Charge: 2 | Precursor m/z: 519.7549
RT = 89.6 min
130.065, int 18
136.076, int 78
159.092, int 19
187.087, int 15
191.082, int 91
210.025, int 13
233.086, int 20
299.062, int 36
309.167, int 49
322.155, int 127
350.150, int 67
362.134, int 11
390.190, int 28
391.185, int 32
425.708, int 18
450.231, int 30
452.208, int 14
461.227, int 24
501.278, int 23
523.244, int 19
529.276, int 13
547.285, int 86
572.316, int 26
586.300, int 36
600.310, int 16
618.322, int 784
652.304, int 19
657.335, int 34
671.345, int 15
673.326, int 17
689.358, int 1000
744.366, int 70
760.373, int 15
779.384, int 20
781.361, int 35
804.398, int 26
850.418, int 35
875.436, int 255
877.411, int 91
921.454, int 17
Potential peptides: no reliable match

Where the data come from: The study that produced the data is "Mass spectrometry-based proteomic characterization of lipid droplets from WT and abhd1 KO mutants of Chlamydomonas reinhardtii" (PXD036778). Biological source: Chlamydomonas reinhardtii. Recorded for this sample: material: isolated lipid droplets; treatment: nitrogen starvation; genotype: abhd1-1 knockout. Proteolysis: trypsin. Run on Q Exactive HF.